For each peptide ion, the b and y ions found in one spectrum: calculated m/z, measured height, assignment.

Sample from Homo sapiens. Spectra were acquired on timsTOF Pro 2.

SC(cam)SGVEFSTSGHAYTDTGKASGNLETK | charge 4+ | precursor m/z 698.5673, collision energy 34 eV
248.070 / 39 b2+
248.160 / 55 y2+
335.102 / 29 b3+
377.203 / 33 y3+
392.123 / 4 b4+
490.287 / 17 y4+
502.772 / 47 y10++
553.296 / 33 y11++
604.330 / 20 y5+
620.234 / 16 b6+
661.333 / 24 y13++
661.352 / 28 y6+
742.865 / 20 y14++
748.384 / 29 y7+
767.303 / 37 b7+
778.384 / 78 y15++
819.421 / 21 y8+
846.913 / 39 y16++
875.424 / 49 y17++
918.940 / 25 y18++
969.464 / 26 y19++
1004.537 / 17 y10+
1012.980 / 46 y20++
1086.514 / 100 y21++
1105.585 / 4 y11+
1151.035 / 15 y22++
1200.569 / 30 y23++
1220.612 / 11 y12+
1236.495 / 29 b12+

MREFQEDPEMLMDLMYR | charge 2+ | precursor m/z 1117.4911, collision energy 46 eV
338.182 / 86 y2+
417.191 / 100 b3+
582.307 / 19 y4+
692.318 / 15 b5+
697.334 / 18 y5+
821.361 / 42 b6+
936.388 / 56 b7+
1072.499 / 36 y8+
1162.483 / 16 b9+
1298.594 / 46 y10+

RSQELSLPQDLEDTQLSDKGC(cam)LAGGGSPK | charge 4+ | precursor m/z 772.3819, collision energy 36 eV
244.140 / 31 b2+
331.198 / 27 y3+
372.199 / 36 b3+
388.219 / 42 y4+
445.241 / 38 y5+
501.242 / 37 b4+
502.262 / 22 y6+
516.269 / 40 y11++
573.299 / 42 y7+
614.326 / 28 b5+
617.298 / 56 y13++
673.840 / 100 y14++
686.383 / 35 y8+
701.358 / 73 b6+
737.870 / 36 y15++
788.393 / 31 y16++
814.442 / 84 b7+
845.907 / 34 y17++
846.414 / 32 y9+
903.435 / 34 y10+
910.428 / 83 y18++
966.970 / 39 y19++
1024.484 / 40 y20++
1031.530 / 16 y11+
1039.553 / 7 b9+
1088.513 / 35 y21++
1137.039 / 27 y22++
1146.557 / 6 y12+
1154.580 / 25 b10+
1233.589 / 6 y13+
1321.640 / 12 b24++
1474.732 / 19 y15+

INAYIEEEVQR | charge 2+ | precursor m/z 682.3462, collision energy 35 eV
228.134 / 68 b2+
299.171 / 33 b3+
303.178 / 26 y2+
402.246 / 11 y3+
462.235 / 56 b4+
531.289 / 17 y4+
575.319 / 18 b5+
660.331 / 52 y5+
704.361 / 23 b6+
789.374 / 100 y6+
902.458 / 61 y7+
1061.515 / 17 b9+
1065.521 / 24 y8+
1136.558 / 44 y9+
1250.601 / 13 y10+

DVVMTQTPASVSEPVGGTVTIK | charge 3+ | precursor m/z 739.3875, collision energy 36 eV
314.171 / 53 b3+
361.245 / 24 y3+
387.740 / 40 y8++
436.266 / 53 y9++
445.212 / 12 b4+
460.313 / 18 y4+
500.787 / 41 y10++
544.303 / 19 y11++
546.259 / 30 b5+
561.361 / 20 y5+
618.382 / 3 y6+
674.318 / 29 b6+
675.404 / 100 y7+
721.398 / 3 y15++
771.922 / 34 y16++
774.472 / 36 y8+
775.365 / 27 b7+
871.525 / 60 y9+
943.455 / 11 b9+
1000.567 / 19 y10+
1001.530 / 16 y20++
1030.487 / 18 b10+
1087.599 / 44 y11+
1129.556 / 17 b11+
1186.668 / 23 y12+
1273.700 / 17 y13+
1441.790 / 4 y15+

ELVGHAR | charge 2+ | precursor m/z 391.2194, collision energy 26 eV
243.134 / 28 b2+
246.156 / 22 y2+
383.215 / 13 y3+
399.224 / 8 b4+
440.236 / 100 y4+
539.305 / 55 y5+
652.389 / 7 y6+

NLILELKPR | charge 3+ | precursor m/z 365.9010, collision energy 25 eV
228.134 / 23 b2+
257.179 / 6 y4++
272.172 / 57 y2+
321.700 / 22 y5++
378.242 / 25 y6++
400.267 / 33 y3+
513.351 / 63 y4+
583.345 / 4 b5+
642.393 / 100 y5+
755.477 / 42 y6+
868.561 / 5 y7+

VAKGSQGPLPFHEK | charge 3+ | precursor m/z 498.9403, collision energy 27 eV
329.171 / 80 y5++
413.214 / 73 y3+
560.283 / 20 y4+
571.320 / 37 b6+
610.333 / 70 b12++
628.341 / 100 b7+
657.336 / 46 y5+
662.854 / 59 y12++
770.420 / 10 y6+
838.478 / 48 b9+
867.472 / 42 y7+

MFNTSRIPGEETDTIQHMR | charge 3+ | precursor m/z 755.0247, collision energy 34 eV
279.116 / 60 b2+
369.174 / 50 b6++
393.159 / 100 b3+
393.208 / 53 y6++
443.218 / 44 y3+
501.245 / 69 y8++
571.277 / 34 y4+
684.361 / 31 y5+
707.325 / 97 y12++
737.340 / 92 b6+
739.833 / 62 b13++
785.409 / 23 y6+
790.357 / 64 b14++
850.424 / 29 b7+
885.434 / 74 y15++
900.436 / 53 y7+
910.928 / 50 b16++
935.957 / 50 y16++
947.477 / 19 b8+
992.979 / 100 y17++
1001.483 / 24 y8+
1004.498 / 40 b9+
1044.978 / 74 b18++
1066.513 / 53 y18++
1130.526 / 31 y9+
1133.541 / 35 b10+
1316.590 / 38 y11+
1478.658 / 14 b13+

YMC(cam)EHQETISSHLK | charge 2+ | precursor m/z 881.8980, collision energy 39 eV
260.197 / 93 y2+
484.288 / 43 y4+
571.320 / 100 y5+
584.184 / 33 b4+
684.404 / 53 y6+
721.243 / 68 b5+
785.452 / 56 y7+
849.302 / 27 b6+
914.494 / 65 y8+
978.344 / 43 b7+
1179.612 / 69 y10+
1192.476 / 42 b9+
1468.685 / 22 y12+
1503.599 / 36 b12+

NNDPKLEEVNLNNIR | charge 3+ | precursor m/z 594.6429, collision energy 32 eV
516.289 / 41 y4+
629.373 / 99 y5+
671.378 / 79 y11++
682.352 / 48 b6+
719.904 / 70 y12++
743.416 / 21 y6+
811.394 / 100 b7+
842.484 / 48 y7+
940.437 / 36 b8+
1039.505 / 43 b9+
1100.569 / 67 y9+
1153.548 / 89 b10+